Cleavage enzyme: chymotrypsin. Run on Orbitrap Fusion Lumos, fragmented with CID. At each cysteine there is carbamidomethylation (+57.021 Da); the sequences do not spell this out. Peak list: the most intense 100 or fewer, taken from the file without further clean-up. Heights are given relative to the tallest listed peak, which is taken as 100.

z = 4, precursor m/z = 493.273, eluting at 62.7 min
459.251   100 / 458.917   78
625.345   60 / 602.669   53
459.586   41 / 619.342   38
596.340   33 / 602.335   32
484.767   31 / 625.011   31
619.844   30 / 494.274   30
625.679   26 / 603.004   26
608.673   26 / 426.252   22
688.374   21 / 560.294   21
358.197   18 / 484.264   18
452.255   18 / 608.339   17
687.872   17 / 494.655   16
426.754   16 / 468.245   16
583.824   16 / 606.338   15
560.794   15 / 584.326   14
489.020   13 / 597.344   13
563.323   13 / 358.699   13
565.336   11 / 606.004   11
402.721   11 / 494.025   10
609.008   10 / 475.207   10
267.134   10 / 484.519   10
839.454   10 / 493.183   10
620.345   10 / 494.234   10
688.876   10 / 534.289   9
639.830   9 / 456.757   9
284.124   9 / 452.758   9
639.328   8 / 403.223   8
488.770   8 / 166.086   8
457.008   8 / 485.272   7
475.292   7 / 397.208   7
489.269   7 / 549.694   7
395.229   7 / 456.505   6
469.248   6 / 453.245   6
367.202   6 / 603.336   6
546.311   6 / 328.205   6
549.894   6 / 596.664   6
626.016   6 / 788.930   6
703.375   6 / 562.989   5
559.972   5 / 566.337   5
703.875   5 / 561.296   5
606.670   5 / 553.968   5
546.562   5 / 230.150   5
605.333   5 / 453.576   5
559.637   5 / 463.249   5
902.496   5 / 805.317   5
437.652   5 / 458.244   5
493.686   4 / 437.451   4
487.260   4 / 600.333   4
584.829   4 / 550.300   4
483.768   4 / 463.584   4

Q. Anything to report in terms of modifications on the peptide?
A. None.

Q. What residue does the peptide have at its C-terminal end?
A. Phenylalanine, F.

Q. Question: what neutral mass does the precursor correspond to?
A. 1969.063 Da, i.e. (m/z − 1.00728) × 4.

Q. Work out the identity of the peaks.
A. [(166.086, "y1+"), (395.229, "y3+"), (565.336, "y5+"), (426.252, "y8++"), (534.289, "y10++"), (583.824, "y11++"), (619.342, "y12++"), (687.872, "y13++"), (458.917, "y13+++"), (562.989, "y16+++"), (606.004, "y17+++"), (625.011, "y18+++"), (284.124, "b3+"), (397.208, "b4+"), (468.245, "b5+"), (596.340, "b6+"), (367.202, "b7++"), (402.721, "b8++"), (452.255, "b9++"), (560.294, "b11++"), (639.328, "b13++"), (703.375, "b14++"), (559.637, "b17+++"), (602.335, "b18+++"), (358.197, "b7-H2O++"), (487.260, "b10-NH3++"), (488.770, "precursor-H2O++++"), (489.020, "precursor-NH3++++"), (230.150, "internal TK"), (358.699, "b7-H2O++ iso1"), (403.223, "b8++ iso1"), (426.754, "y8++ iso1"), (452.758, "b9++ iso1"), (459.251, "y13+++ iso1"), (459.586, "y13+++ iso2"), (469.248, "b5+ iso1"), (489.269, "precursor-NH3++++ iso1"), (559.972, "b17+++ iso1"), (560.794, "b11++ iso1"), (561.296, "b11++ iso2"), (566.337, "y5+ iso1"), (584.326, "y11++ iso1"), (584.829, "y11++ iso2"), (597.344, "b6+ iso1"), (602.669, "b18+++ iso1"), (603.004, "b18+++ iso2"), (603.336, "b18+++ iso3"), (606.338, "y17+++ iso1"), (606.670, "y17+++ iso2"), (619.844, "y12++ iso1"), (620.345, "y12++ iso2"), (625.345, "y18+++ iso1"), (625.679, "y18+++ iso2"), (626.016, "y18+++ iso3"), (639.830, "b13++ iso1"), (688.374, "y13++ iso1"), (688.876, "y13++ iso2"), (703.875, "b14++ iso1")]

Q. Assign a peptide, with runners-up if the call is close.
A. {"PGELAKHAVSEGTKAVTKF": "very strong, 99%"}

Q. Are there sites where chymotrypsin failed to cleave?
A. Number missed: 1, directly after L4.

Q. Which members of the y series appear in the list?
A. y1, y3, y5, y8, y10, y11, y12, y13, y16, y17 and y18.

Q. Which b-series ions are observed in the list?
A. b3, b4, b5, b6, b7, b8, b9, b11, b13, b14, b17 and b18.

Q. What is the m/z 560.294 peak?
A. The identity of the m/z 560.294 peak is b11++: the first 11 residues (PGELAKHAVSE), charge 2+.